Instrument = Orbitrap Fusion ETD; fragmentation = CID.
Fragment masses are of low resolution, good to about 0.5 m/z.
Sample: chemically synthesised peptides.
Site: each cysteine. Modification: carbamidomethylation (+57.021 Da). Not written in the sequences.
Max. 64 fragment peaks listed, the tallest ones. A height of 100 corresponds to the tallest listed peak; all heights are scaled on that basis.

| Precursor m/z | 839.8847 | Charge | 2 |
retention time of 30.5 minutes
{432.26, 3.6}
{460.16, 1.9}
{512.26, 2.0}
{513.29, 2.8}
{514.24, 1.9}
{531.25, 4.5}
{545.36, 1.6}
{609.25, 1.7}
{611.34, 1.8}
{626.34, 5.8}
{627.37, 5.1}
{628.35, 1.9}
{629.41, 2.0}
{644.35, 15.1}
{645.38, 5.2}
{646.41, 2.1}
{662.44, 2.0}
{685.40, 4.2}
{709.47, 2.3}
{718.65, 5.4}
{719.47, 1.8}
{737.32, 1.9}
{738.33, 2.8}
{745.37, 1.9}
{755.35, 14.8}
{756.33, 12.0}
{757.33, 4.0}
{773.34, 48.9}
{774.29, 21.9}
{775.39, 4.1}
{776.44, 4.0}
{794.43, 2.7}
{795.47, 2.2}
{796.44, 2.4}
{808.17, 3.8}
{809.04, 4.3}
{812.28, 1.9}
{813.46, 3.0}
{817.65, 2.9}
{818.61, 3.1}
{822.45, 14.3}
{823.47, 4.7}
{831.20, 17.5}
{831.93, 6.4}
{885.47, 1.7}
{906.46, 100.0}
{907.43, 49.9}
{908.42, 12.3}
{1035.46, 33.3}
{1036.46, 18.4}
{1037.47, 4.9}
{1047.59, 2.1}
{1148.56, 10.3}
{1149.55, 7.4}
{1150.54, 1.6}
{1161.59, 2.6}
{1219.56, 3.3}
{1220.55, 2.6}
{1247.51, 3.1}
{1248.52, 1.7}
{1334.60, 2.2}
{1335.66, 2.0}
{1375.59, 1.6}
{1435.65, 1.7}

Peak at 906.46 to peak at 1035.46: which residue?
The difference is 129.00, which corresponds to glutamate (E), residue mass 129.04.

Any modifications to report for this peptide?
Yes, report dioxidation on M9.

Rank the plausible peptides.
- DQTDALEPM[Dioxidation]TLQER (90%)

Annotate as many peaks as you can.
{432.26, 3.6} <?>
{460.16, 1.9} <b4>
{512.26, 2.0} <?>
{513.29, 2.8} <b5-H2O>
{514.24, 1.9} <?>
{531.25, 4.5} <b5>
{545.36, 1.6} <y4>
{609.25, 1.7} <?>
{611.34, 1.8} <?>
{626.34, 5.8} <b6-H2O>
{627.37, 5.1} <?>
{628.35, 1.9} <?>
{629.41, 2.0} <?>
{644.35, 15.1} <b6>
{645.38, 5.2} <b6 isotope>
{646.41, 2.1} <?>
{662.44, 2.0} <?>
{685.40, 4.2} <?>
{709.47, 2.3} <?>
{718.65, 5.4} <?>
{719.47, 1.8} <?>
{737.32, 1.9} <?>
{738.33, 2.8} <?>
{745.37, 1.9} <?>
{755.35, 14.8} <b7-H2O>
{756.33, 12.0} <?>
{757.33, 4.0} <?>
{773.34, 48.9} <b7>
{774.29, 21.9} <b7 isotope>
{775.39, 4.1} <?>
{776.44, 4.0} <?>
{794.43, 2.7} <?>
{795.47, 2.2} <?>
{796.44, 2.4} <?>
{808.17, 3.8} <?>
{809.04, 4.3} <?>
{812.28, 1.9} <?>
{813.46, 3.0} <?>
{817.65, 2.9} <?>
{818.61, 3.1} <?>
{822.45, 14.3} <?>
{823.47, 4.7} <?>
{831.20, 17.5} <parent-H2O 2+>
{831.93, 6.4} <?>
{885.47, 1.7} <?>
{906.46, 100.0} <y7>
{907.43, 49.9} <y7 isotope>
{908.42, 12.3} <?>
{1035.46, 33.3} <y8>
{1036.46, 18.4} <y8 isotope>
{1037.47, 4.9} <?>
{1047.59, 2.1} <?>
{1148.56, 10.3} <y9>
{1149.55, 7.4} <y9 isotope>
{1150.54, 1.6} <?>
{1161.59, 2.6} <?>
{1219.56, 3.3} <?>
{1220.55, 2.6} <?>
{1247.51, 3.1} <b11>
{1248.52, 1.7} <b11 isotope>
{1334.60, 2.2} <y11>
{1335.66, 2.0} <y11 isotope>
{1375.59, 1.6} <b12>
{1435.65, 1.7} <?>